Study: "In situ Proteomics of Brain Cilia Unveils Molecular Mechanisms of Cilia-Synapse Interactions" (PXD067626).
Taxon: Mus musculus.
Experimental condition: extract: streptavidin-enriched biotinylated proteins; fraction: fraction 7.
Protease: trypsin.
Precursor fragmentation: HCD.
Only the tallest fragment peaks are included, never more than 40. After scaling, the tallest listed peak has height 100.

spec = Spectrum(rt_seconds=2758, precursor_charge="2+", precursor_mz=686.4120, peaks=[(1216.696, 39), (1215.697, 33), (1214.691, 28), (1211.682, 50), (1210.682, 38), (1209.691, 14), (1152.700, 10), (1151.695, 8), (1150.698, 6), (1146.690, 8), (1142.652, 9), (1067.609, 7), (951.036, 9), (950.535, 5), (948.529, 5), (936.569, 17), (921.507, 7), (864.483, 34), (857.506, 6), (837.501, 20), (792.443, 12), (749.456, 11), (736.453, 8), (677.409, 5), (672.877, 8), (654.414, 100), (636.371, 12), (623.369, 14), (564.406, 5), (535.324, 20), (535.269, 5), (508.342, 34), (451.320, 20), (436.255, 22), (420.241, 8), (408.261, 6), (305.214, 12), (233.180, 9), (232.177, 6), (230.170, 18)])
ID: [TMTpro]-MVTIDGK[TMTpro] (99%)
Mods: a TMTpro tag on the N-terminus and a TMTpro tag on K7 | Elemental formula: C48[13C]14H108N10[15N]4O17S | Intensity explained: 35% | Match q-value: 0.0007 | Neutral mass: 1370.809 Da | Order taken from the database: none
Ions assigned:
ion	m/z
y(1)	451.320
y(2)	508.342
y(3)	623.369
y(4)	736.453
y(5)	837.501
y(6)	936.569
b(1)	436.255
b(2)	535.324
b(3)	636.371
b(4)	749.456
b(5)	864.483
b(6)	921.507
a(1)	408.261
precursor-H2O++	677.409
whole tag	305.214